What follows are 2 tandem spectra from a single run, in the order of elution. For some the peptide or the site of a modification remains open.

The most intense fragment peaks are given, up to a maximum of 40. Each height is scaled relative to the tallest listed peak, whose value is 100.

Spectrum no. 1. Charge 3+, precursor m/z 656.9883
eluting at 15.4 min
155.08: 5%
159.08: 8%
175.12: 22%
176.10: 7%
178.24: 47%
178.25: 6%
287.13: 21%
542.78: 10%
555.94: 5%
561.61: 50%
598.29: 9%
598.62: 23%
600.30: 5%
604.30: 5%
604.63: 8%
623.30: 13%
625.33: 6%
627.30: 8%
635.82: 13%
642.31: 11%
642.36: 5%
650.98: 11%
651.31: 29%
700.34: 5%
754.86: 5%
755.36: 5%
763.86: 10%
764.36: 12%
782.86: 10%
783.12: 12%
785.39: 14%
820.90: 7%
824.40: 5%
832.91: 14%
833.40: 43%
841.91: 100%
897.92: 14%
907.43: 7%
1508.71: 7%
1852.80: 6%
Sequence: TGQP(+15.99)GLEGERGPP(+15.99)GSRGER 70%
Peak identities:
ion	m/z
y16 2+	841.91
y16 3+	561.61
b17 2+	833.40
parent-NH3 3+	651.31
y1	175.12
b3	287.13
b18 2+	897.92
y16-H2O 2+	832.91
y15 2+	785.39
y18 3+	623.30
y12 2+	635.82
parent-H2O 3+	650.98
y10 2+	542.78
b12 2+	598.29
y17 3+ M+1	604.63
y12-NH3 2+	627.30
b2	159.08
y17 3+	604.30
int GP	155.08
b17-H2O 2+	824.40
y13 2+	700.34

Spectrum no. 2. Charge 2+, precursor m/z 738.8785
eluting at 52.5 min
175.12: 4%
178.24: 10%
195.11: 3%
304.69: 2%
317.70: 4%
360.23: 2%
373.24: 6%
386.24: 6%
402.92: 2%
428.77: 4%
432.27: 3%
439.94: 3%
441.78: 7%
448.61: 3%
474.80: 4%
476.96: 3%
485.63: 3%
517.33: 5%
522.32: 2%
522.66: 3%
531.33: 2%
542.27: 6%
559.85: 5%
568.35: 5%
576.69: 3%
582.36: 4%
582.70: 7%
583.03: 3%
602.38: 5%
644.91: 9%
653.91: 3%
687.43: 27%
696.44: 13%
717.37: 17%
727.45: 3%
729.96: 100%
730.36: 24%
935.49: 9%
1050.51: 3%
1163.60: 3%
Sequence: (+43.01)-GGRLDGAWWFLR 35%
Peak identities:
ion	m/z
parent-NH3 2+	730.36
y7	935.49
b5	542.27
y1	175.12
y8	1050.51
y9	1163.60

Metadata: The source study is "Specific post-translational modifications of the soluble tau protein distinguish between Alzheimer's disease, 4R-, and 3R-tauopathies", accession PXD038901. The sample comes from Homo sapiens. Conditions of this sample: material: post mortem brain cortex. The peptides result from digestion with trypsin. The instrument in this experiment was Orbitrap Fusion Lumos; ions were fragmented by HCD.